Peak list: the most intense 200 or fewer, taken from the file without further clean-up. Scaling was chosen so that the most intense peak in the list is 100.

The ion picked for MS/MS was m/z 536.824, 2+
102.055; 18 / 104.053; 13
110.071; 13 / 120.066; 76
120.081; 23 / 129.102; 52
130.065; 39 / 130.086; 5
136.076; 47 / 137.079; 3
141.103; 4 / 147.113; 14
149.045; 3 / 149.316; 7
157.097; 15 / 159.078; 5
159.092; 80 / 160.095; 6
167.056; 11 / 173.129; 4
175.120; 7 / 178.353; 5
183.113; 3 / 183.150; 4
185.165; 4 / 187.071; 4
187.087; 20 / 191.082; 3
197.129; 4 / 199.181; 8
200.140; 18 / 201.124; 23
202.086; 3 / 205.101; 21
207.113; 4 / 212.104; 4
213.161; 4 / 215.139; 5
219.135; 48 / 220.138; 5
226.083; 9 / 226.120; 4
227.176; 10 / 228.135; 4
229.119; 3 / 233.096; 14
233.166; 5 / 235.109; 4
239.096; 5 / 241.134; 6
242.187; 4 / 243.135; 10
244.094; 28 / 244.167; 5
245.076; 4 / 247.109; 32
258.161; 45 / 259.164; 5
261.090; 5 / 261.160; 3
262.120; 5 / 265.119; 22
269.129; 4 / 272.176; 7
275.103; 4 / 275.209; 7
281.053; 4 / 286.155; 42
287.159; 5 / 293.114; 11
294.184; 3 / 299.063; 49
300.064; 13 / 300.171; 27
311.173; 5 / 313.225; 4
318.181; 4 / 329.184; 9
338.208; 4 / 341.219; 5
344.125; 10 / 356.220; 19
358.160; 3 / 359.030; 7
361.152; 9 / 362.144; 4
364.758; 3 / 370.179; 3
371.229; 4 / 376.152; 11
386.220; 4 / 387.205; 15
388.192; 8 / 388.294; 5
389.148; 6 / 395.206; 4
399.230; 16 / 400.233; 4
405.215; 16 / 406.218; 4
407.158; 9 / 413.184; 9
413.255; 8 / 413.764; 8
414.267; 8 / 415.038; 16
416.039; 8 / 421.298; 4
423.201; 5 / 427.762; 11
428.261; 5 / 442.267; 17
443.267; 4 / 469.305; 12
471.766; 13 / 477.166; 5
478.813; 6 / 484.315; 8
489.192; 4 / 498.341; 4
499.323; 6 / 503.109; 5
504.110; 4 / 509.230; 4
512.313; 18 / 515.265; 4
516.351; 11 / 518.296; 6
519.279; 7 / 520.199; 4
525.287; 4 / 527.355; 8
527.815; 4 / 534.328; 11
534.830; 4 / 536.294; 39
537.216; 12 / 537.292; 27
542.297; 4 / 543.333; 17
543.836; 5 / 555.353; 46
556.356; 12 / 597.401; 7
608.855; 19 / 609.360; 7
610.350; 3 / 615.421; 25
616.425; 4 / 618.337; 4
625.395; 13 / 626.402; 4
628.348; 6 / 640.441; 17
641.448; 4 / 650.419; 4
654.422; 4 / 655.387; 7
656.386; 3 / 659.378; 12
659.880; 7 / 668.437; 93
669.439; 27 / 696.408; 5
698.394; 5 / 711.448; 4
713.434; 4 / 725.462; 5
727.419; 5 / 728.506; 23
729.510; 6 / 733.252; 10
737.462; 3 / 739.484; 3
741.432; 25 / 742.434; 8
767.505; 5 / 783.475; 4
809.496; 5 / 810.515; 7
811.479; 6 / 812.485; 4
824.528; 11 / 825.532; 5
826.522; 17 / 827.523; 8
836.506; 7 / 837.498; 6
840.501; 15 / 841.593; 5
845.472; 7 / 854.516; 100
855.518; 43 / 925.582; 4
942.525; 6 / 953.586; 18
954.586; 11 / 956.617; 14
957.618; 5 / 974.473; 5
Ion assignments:
ion	m/z
y1	120.07
y2	219.14
y3	405.22
y4	518.30
b2	200.14
b3	329.18
b4	442.27
b5	555.35
b6	668.44
b7	854.52
b7++	427.76
b8	953.59
y1-H2O	102.06
y2-H2O	201.12
y3-H2O	387.21
b2-NH3	183.11
b3-H2O	311.17
b6-H2O	650.42
b7-H2O	836.51
b7-NH3	837.50
a5	527.36
a6	640.44
a7	826.52
prec-H2O++	527.82
int ELL-H2O	338.21
int ELL	356.22
int KEL	371.23
int LIW	413.26
int ELLI	469.31
int KELL	484.32
imm(W)	159.09
imm(W) 13C	160.10
y2 13C	220.14
y3 13C	406.22
b7++ 13C	428.26
b4 13C	443.27
b5 13C	556.36
a6 13C	641.45
b6 13C	669.44
a7 13C	827.52
b7 13C	855.52
b8 13C	954.59
Leading candidate: AKELLIWVT
Match confidence: high, 99%
Modifications: none; Theoretical neutral mass: 1071.6328 Da; Precursor neutral mass: 1071.633 Da; Specificity: one end was not made by the enzyme; Order not shown by the fragments: A1-K2

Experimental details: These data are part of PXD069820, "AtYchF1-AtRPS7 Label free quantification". Sample organism: Arabidopsis thaliana. Recorded for this sample: material: whole seedlings; time: 11 days old. The peptides result from digestion with trypsin. Mass spectrometer Orbitrap Fusion Lumos, fragmentation HCD.